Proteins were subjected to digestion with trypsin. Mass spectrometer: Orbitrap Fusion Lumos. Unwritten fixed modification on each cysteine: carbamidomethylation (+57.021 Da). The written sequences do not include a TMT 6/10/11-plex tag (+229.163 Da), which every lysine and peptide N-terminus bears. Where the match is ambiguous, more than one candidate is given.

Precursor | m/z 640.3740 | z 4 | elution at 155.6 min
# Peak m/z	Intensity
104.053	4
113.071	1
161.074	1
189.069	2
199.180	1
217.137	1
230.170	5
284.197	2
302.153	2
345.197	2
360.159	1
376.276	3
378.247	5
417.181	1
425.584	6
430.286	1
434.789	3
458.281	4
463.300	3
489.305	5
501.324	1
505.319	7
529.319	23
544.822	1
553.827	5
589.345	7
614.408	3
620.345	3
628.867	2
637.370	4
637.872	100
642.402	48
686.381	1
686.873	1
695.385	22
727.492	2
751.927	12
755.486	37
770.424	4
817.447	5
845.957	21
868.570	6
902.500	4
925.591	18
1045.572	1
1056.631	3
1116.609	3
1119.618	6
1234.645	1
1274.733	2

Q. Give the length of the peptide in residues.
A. Residue count: 17.

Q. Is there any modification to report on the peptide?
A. Nope.

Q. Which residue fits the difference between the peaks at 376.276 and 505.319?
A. Between the peaks lies a gap of 129.043, matching glutamate (E), for which the residue mass is 129.043.

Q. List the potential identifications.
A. DLAILLGMLDPAEKDEK (secure)

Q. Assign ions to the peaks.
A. 376.276 -> y1 | 505.319 -> y2 | 620.345 -> y3 | 489.305 -> y4²⁺ | 553.827 -> y5²⁺ | 589.345 -> y6²⁺ | 1274.733 -> y7 | 637.872 -> y7²⁺ | 425.584 -> y7³⁺ | 695.385 -> y8²⁺ | 751.927 -> y9²⁺ | 817.447 -> y10²⁺ | 845.957 -> y11²⁺ | 902.500 -> y12²⁺ | 345.197 -> b1 | 458.281 -> b2 | 529.319 -> b3 | 642.402 -> b4 | 755.486 -> b5 | 868.570 -> b6 | 925.591 -> b7 | 1056.631 -> b8 | 544.822 -> y5-H2O²⁺ | 628.867 -> y7-H2O²⁺ | 686.381 -> y8-H2O²⁺ | 686.873 -> y8-NH3²⁺ | 430.286 -> a2 | 501.324 -> a3 | 614.408 -> a4 | 727.492 -> a5 | 161.074 -> internal GM-CO | 189.069 -> internal GM | 284.197 -> internal LLG | 302.153 -> internal LGM | 360.159 -> internal MLD | 417.181 -> internal GMLD | 770.424 -> internal PAEKD | 104.053 -> Imm-M | 230.170 -> tag ion

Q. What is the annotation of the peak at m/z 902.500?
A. mz=902.500; ion=y12²⁺; description=the last 12 residues (LGMLDPAEKDEK), charge 2+

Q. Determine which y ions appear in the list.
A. y1, y2, y3, y4, y5, y6, y7, y8, y9, y10, y11 and y12.